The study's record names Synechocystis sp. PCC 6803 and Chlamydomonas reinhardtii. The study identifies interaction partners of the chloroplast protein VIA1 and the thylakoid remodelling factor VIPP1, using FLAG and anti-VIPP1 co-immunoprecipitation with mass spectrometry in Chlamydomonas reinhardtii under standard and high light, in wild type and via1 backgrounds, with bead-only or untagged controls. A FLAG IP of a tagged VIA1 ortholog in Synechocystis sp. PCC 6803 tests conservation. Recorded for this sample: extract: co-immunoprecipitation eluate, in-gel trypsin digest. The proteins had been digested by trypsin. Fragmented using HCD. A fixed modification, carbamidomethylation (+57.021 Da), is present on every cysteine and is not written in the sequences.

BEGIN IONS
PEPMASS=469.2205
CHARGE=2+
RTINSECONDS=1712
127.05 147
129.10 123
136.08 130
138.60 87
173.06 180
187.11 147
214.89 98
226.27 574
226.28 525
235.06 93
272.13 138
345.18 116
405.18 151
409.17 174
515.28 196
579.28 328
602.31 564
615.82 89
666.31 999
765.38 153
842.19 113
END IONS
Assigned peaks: 409.17 (y3 +M[+15.9949]DK); 579.28 (y5 +GL); 666.31 (y6 +S); 765.38 (y7 +V); 173.06 (b2 +GD); 272.13 (b3 +V); 129.10 (y1-H2O); 345.18 (y3-CH4SO); 515.28 (y5-CH4SO); 602.31 (y6-CH4SO); 405.18 (int. SGLM[+15.9949])
Assignment: GDVSGLM[+15.9949]DK [0.99]
Modified residues: oxidation on M7
Chemical formula: C37H64N10O16S
Theoretical neutral mass: 936.4222 Da
Error: +4.5 ppm
Explained intensity: 61%
Bonds covered: 4 of 8
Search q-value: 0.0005
Species: Chlamydomonas reinhardtii
Measured neutral mass: 936.426 Da